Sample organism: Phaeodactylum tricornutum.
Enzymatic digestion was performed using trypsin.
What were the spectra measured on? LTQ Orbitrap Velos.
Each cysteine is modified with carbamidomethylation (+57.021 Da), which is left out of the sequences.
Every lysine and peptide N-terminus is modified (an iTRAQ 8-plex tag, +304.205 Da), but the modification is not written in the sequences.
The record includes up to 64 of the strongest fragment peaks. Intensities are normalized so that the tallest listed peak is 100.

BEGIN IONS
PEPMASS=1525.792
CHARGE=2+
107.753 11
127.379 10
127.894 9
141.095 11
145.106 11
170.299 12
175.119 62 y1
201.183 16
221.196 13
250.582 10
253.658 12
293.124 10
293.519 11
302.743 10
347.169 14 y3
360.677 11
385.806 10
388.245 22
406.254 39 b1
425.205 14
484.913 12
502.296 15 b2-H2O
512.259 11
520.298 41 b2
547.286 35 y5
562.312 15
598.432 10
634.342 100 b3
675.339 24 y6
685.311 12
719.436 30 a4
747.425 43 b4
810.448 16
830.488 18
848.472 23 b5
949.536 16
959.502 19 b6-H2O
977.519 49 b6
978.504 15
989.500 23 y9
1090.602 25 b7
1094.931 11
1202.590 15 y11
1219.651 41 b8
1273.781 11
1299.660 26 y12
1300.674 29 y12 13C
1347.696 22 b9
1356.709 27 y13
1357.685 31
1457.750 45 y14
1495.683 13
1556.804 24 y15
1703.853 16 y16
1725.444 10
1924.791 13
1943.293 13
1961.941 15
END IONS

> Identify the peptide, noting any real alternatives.
TNNLTELEQFVTGPNVSNIQSIGDR
Confidence: secure, 99%
Alternatives: none close